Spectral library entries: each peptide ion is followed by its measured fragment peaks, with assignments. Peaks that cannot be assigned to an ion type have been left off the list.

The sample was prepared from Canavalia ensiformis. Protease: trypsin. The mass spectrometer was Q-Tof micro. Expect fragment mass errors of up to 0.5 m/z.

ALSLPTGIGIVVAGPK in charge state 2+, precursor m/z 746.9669
70.07;10% "Imm-P"
86.10;17% "Imm-L/I"
129.10;8% "y1-H2O"
157.14;17% "a2"
185.13;30% "b2"
227.15;9% "y2-NH3"
244.17;17% "y2 or a3"
254.15;100% "b3-H2O"
272.17;59% "b3"
283.19;6% "y3-H2O"
301.19;25% "y3"
355.21;8% "y4-NH3"
367.24;11% "b4-H2O"
372.24;33% "y4"
464.29;7% "b5-H2O"
471.30;25% "y5"
497.33;7% "y11-H2O(2+)"
570.37;29% "y6"
683.42;6% "y7"
740.48;52% "y8"
853.59;6% "y9"
910.59;27% "y10"
1011.65;21% "y11"
1108.69;63% "y12"
Conf.: 99%